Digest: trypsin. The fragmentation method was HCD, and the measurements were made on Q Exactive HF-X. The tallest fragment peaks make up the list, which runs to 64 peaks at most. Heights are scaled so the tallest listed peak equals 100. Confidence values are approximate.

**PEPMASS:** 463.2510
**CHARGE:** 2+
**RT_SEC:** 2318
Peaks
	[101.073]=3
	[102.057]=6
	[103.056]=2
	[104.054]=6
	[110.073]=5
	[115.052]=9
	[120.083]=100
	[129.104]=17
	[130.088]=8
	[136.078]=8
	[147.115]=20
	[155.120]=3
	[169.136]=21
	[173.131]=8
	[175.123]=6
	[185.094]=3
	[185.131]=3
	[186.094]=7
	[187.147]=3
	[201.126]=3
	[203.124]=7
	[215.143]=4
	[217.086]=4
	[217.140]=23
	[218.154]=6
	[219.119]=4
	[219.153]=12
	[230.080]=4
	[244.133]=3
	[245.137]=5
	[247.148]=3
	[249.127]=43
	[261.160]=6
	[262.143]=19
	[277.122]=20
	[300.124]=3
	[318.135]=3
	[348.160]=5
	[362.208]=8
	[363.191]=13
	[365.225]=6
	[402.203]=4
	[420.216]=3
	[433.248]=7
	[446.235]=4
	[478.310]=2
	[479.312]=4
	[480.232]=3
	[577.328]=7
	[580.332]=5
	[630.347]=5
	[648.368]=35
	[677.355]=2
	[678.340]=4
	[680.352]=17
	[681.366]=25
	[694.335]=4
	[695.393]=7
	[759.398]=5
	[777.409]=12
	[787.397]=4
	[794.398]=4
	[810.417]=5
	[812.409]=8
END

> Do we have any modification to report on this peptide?
No, there is none to report.

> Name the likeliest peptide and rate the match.
IMTFATGGK [99%]

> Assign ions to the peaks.
104.054 [imm M]; 120.083 [imm F]; 129.104 [y1-H2O]; 130.088 [y1-NH3]; 147.115 [y1]; 217.140 [a2]; 244.133 [y3-NH3]; 245.137 [b2]; 261.160 [y3]; 362.208 [y4]; 433.248 [y5]; 681.366 [y7]; 794.398 [y8-H2O]; 812.409 [y8]

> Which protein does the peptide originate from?
Sugar ABC transporter ATP-binding protein (CNY62_01870, A0A1D2LGT5, Brochothrix thermosphacta), residues 484 to 492 (other genes whose proteins hold it: 1).